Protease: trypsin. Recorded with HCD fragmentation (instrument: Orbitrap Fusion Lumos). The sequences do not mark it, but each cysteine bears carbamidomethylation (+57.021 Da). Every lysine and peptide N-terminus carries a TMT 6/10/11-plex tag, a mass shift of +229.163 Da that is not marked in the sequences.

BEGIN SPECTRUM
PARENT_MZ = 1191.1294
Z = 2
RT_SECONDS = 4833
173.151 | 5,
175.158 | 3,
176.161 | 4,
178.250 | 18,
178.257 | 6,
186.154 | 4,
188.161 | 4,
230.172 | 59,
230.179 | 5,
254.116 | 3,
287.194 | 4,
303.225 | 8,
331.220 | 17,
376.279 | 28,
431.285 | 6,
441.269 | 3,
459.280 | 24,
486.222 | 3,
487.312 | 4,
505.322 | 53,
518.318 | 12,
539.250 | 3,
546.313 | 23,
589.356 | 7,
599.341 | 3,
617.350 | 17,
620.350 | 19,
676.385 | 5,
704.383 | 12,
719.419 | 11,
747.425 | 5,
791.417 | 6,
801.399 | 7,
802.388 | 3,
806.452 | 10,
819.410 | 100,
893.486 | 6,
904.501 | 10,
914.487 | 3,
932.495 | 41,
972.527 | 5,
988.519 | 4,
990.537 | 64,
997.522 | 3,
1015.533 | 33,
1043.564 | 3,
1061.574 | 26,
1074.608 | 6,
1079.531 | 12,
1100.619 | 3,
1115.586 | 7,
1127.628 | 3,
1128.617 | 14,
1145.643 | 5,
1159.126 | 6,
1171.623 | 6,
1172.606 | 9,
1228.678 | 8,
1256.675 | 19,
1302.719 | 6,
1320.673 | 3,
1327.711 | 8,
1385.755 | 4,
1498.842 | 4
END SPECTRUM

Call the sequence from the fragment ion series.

The uncharged mass of the precursor at m/z 1191.1294 (2+) is 2380.244 Da.

y ladder as read from the C-terminus, with water plus a proton (19.018) as the base:
y1 376.279: +357.261 = K(+229.16)
y2 505.322: +129.043 = E
y3 620.350: +115.028 = D
y4 719.419: +99.069 = V
y5 806.452: +87.033 = S
y6 893.486: +87.034 = S
y7 990.537: +97.051 = P
y8 1061.574: +71.037 = A
y10 1302.719: +241.145 = a gap (could be L/I + Q, in either order)
Gap between the last y ion and the whole peptide (MH+): 1078.53 = unidentified residues

b series, reading in from the N-terminus, initial value a proton (1.007):
b1 331.220: +330.213 = T with the terminal +229.16
b2 459.280: +128.060 = Q
b3 546.313: +87.033 = S
b4 617.350: +71.037 = A
b5 704.383: +87.033 = S
b6 819.410: +115.027 = D
b7 932.495: +113.085 = L/I
b8 1079.531: +147.036 = M(+15.99)
b10 1320.673: +241.142 = a gap (could be L/I + Q, in either order)

These singly charged ions give only part of the sequence: TQSASDLM[Oxidation]<241.142>APSSVDEK. Each L may be isoleucine.

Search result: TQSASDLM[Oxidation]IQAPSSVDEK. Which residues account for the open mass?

IQ weighs 241.143, for the gap of 241.142.
The whole peptide comes to 2380.220 Da, against 2380.244 measured.

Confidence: 99%
Peak identities:
- 230.172: intact tag
- 303.225: a1
- 331.220: b1
- 376.279: y1
- 431.285: a2
- 441.269: b2-H2O
- 459.280: b2
- 486.222: int(PSSVD)
- 487.312: y2-H2O
- 505.322: y2
- 518.318: a3
- 546.313: b3
- 589.356: a4
- 599.341: b4-H2O
- 617.350: b4
- 620.350: y3
- 676.385: a5
- 704.383: b5
- 719.419: y4
- 791.417: a6
- 801.399: b6-H2O
- 802.388: b6-NH3
- 806.452: y5
- 819.410: b6
- 893.486: y6
- 904.501: a7
- 914.487: b7-H2O
- 932.495: b7
- 972.527: y7-H2O
- 990.537: y7
- 1015.533: b8-CH4SO
- 1043.564: y8-H2O
- 1061.574: y8
- 1079.531: b8
- 1128.617: b9-CH4SO
- 1159.126: p-CH4SO^2+
- 1171.623: y9-H2O
- 1172.606: y9-NH3
- 1256.675: b10-CH4SO
- 1302.719: y10
- 1320.673: b10
- 1327.711: b11-CH4SO
- 1385.755: y11-CH4SO
- 1498.842: y12-CH4SO